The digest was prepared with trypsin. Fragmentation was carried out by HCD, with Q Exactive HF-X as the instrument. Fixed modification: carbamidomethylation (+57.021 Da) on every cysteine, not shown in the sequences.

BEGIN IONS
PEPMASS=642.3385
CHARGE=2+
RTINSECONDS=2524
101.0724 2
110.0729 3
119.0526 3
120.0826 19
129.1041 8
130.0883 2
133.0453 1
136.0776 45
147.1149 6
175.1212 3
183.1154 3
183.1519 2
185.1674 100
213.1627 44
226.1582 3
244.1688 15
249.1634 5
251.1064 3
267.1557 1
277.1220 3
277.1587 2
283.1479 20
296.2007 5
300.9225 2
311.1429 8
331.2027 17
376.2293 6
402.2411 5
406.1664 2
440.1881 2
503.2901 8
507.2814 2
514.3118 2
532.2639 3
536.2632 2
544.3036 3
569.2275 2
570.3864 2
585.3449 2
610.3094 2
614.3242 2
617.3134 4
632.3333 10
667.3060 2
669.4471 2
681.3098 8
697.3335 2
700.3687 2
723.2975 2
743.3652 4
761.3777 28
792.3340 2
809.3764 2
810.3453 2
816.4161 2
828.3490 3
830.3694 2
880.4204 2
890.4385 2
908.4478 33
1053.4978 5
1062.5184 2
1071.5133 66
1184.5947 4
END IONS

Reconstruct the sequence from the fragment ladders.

The neutral mass is 1282.662 Da for the 2+ precursor at m/z 642.3385.

y series, reading in from the C-terminus, initial value water plus a proton (19.018):
y1 147.1149: +128.0971 = K
y2 244.1688: +97.0539 = P
y3 331.2027: +87.0339 = S
y4 402.2411: +71.0384 = A
y5 503.2901: +101.0490 = T
y6 632.3333: +129.0432 = E
y7 761.3777: +129.0444 = E
y8 908.4478: +147.0701 = F
y9 1071.5133: +163.0655 = Y
y10 1184.5947: +113.0814 = L/I
End of the y ladder to MH+: 99.08 = V

The b-ion series, read from the N-terminus, with a start of 1.007 (one proton):
b2 213.1627: +212.1554 = a mass that would fit L/I + V
b3 376.2293: +163.0666 = Y

The matching peptide is VIYFEETASPK; 1282.645 Da is its calculated mass. The mass differences alone cannot distinguish L from I.

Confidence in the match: almost certain
Peak annotations: 120.0826 is imm. F | 129.1041 is y1-H2O | 130.0883 is y1-NH3 | 136.0776 is imm. Y | 147.1149 is y1 | 185.1674 is a2 | 213.1627 is b2 | 226.1582 is y2-H2O | 244.1688 is y2 | 249.1634 is int(IY-CO) | 277.1220 is int(FE) | 277.1587 is int(IY) | 283.1479 is int(YF-CO) | 311.1429 is int(YF) | 331.2027 is y3 | 376.2293 is b3 | 402.2411 is y4 | 406.1664 is int(FEE) | 440.1881 is int(YFE) | 503.2901 is y5 | 536.2632 is y9²⁺ | 614.3242 is y6-H2O | 632.3333 is y6 | 743.3652 is y7-H2O | 761.3777 is y7 | 890.4385 is y8-H2O | 908.4478 is y8 | 1053.4978 is y9-H2O | 1071.5133 is y9 | 1184.5947 is y10